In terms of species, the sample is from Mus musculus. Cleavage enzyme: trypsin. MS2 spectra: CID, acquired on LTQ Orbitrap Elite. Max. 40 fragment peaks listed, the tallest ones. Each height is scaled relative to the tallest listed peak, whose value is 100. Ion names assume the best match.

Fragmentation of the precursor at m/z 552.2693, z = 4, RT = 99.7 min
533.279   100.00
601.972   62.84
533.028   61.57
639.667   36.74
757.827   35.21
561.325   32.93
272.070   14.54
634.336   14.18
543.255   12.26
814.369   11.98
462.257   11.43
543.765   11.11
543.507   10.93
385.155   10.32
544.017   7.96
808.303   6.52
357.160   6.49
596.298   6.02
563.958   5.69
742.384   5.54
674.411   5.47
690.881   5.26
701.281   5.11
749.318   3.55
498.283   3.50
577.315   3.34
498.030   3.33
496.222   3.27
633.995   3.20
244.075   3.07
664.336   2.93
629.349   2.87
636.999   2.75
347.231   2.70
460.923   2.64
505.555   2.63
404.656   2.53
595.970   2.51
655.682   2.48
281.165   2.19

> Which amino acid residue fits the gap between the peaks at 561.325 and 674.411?
They sit 113.086 apart, and that matches leucine or isoleucine (L/I) (residue mass 113.084).

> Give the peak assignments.
347.231	y3+ +LSK
462.257	y4+ +D
561.325	y5+ +V
281.165	y5++
674.411	y6+ +L
577.315	y10++
634.336	y11++ +N
690.881	y12++ +L
460.923	y12+++
563.958	y15+++ +HGD
601.972	y16+++ +N
639.667	y17+++ +I
272.070	b2-H2O+
385.155	b3-H2O+
808.303	b7-H2O+
404.656	b7-H2O++
701.281	b12-H2O++
757.827	b13-H2O++
814.369	b14-H2O++

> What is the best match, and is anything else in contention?
1. EC[Carbamidomethyl]INHGDLNDHNILVDLSK (99%)

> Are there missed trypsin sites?
The peptide contains none.

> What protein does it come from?
Hydroxylysine kinase (Hykk, Q5U5V2), residues 223 to 241.

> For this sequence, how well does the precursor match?
With a calculated m/z of 552.2694, the error comes to -0.2 ppm.